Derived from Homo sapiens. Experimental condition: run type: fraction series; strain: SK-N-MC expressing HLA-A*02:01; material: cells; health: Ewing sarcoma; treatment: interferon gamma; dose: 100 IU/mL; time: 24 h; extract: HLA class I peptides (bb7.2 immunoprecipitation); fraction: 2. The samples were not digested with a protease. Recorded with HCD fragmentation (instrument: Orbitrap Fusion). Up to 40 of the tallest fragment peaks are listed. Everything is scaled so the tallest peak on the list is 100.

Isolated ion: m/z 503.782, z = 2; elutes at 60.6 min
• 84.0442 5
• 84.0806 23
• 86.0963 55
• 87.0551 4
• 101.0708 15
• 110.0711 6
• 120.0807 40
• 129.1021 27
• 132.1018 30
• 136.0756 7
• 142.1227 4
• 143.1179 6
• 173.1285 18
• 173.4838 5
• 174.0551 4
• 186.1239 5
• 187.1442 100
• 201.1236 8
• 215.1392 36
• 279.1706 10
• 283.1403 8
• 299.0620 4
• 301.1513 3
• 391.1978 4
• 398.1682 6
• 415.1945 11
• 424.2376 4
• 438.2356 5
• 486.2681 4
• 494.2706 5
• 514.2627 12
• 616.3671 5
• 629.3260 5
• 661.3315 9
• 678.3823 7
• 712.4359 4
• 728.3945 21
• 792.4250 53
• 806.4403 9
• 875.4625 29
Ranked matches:
* TLNGKDVFI (prob. 99%)
PTMs: none
Theoretical neutral mass: 1005.5495 Da
Share of listed intensity explained: 71%
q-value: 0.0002
Source protein: Ankyrin repeat domain-containing protein 27 (ANKRD27, Q96NW4)
Position in protein: 67-75
Observed mass: 1005.549 Da
Assignments: imm. K-NH3 84.0806 | imm. L/I 86.0963 | imm. N 87.0551 | imm. F 120.0807 | y1 132.1018 | int GK 186.1239 | a2 187.1442 | b2 215.1392 | y2 279.1706 | int GKD 301.1513 | int NGKD 415.1945 | b8²⁺ 438.2356 | b6 629.3260 | y6 678.3823 | b7 728.3945 | y7 792.4250 | b8 875.4625